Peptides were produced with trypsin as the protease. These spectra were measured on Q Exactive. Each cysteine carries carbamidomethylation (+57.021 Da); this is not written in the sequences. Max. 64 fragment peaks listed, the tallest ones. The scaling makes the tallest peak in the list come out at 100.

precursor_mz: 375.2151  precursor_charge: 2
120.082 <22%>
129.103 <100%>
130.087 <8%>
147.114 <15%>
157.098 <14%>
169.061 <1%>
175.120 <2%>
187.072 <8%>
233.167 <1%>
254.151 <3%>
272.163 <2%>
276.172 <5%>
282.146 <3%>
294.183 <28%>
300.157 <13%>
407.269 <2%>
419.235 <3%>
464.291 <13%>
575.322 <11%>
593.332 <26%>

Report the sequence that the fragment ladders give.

Precursor neutral mass is 748.416 Da (m/z 375.2151, charge state 2+).

The y ladder begins at 19.018 (water plus a proton) and is read from the C-terminus:
y1 147.114: +128.096 = K
y2 294.183: +147.069 = F
y3 407.269: +113.086 = L/I
y4 464.291: +57.022 = G
y5 593.332: +129.041 = E
From: last y ion; to: whole peptide (MH+); difference: 156.09 = maybe R, or G + V; order not shown

These singly charged ions give only part of the sequence: [156.09 Da]EGLFK. Each L may be isoleucine.

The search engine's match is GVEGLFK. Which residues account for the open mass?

- GV: calculated 156.090, observed 156.09
Its calculated mass is 748.412 Da, and the precursor gives 748.416.

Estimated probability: 0.99
Marked peaks: a2 (129.103), y2 (294.183), y5 (593.332), immonium F (120.082), y1 (147.114), b2 (157.098), int(EGL) (300.157), y4 (464.291), y5-H2O (575.322), int(EG) (187.072), y1-NH3 (130.087), y2-H2O (276.172), int(EGL-H2O) (282.146), y3 (407.269), int(EG-H2O) (169.061)